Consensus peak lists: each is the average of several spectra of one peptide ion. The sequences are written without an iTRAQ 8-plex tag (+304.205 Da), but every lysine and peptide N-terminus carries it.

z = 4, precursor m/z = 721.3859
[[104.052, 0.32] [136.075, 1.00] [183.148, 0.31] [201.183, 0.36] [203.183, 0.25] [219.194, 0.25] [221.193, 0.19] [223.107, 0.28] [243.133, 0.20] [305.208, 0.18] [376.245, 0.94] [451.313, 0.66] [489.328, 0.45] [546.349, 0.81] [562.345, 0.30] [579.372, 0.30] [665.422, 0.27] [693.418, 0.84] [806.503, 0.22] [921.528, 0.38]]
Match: AIGFIDTMIEYSYNNGPIQK
Match probability: 0.90
Theoretical neutral mass: 2881.5145 Da
Backbone bonds with an ion: 8 of 19
Source protein: Enoyl-[acyl-carrier-protein] reductase [NADH], chloroplastic (MOD1, Q9SLA8)
Protein positions: 319-338
Organism: Arabidopsis thaliana
Assignments: 136.08 -> imm Y; 376.25 -> b1; 693.42 -> b4; 546.35 -> b3; 451.31 -> y1; 489.33 -> b2; 921.53 -> b6; 104.05 -> imm M; 562.35 -> y2-NH3; 579.37 -> y2; 665.42 -> a4; 806.50 -> b5; 243.13 -> int(IE); 305.21 -> whole tag

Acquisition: The biological source of the sample is Arabidopsis thaliana. Acquired with HCD fragmentation.